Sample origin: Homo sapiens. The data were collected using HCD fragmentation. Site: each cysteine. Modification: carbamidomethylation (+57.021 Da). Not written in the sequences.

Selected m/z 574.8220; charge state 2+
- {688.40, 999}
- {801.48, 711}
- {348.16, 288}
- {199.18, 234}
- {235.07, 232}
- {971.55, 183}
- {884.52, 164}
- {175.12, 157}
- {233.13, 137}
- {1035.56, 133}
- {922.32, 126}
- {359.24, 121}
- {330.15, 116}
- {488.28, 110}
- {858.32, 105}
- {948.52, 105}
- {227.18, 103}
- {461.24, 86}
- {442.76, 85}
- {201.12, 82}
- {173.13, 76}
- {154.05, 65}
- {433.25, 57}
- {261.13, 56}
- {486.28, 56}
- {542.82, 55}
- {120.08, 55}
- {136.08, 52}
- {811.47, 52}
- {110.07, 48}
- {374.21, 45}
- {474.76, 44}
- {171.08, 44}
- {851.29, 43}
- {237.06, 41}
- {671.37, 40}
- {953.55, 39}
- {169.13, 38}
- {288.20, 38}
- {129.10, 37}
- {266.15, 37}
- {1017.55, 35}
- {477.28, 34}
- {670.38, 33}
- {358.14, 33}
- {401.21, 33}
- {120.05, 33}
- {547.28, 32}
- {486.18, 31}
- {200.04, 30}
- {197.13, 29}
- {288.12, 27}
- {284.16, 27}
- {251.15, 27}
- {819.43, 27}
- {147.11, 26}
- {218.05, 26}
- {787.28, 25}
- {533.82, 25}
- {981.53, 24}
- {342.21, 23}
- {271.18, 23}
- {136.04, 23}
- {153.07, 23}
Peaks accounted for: 175.12 y1+; 288.20 y2+; 359.24 y3+; 488.28 y4+; 688.40 y6+; 801.48 y7+; 948.52 y8+; 474.76 y8++; 1035.56 y9+; 201.12 b2+; 348.16 b3+; 461.24 b4+; 271.18 y2-NH3+; 342.21 y3-NH3+; 670.38 y6-H2O+; 671.37 y6-NH3+; 884.52 y8-CH4SO+; 442.76 y8-CH4SO++; 971.55 y9-CH4SO+; 1017.55 y9-H2O+; 284.16 b3-CH4SO+; 330.15 b3-H2O+; 173.13 a2+; 433.25 a4+; 542.82 p-CH4SO++; 199.18 internal-IL-CO; 227.18 internal-IL; 233.13 internal-M[+15.9949]I-CO; 235.07 internal-SM[+15.9949]; 261.13 internal-M[+15.9949]I; 288.12 internal-SEA; 374.21 internal-M[+15.9949]IL; 401.21 internal-LSEA
Leading candidate: ISM[+15.9949]ILSEAIR - confident, 99%
Mods: oxidation on M3 | Elemental formula: C49H89N13O16S | Monoisotopic mass: 1147.6271 Da | Mass error: +2.0 ppm | Share of listed intensity explained: 78% | Cleavages seen: 8 of 9 | From protein: Phosphoribosyl pyrophosphate synthase-associated protein 2 (PRPSAP2, O60256) | Measured neutral mass: 1147.629 Da | Residues the ladder does not order: L5-S6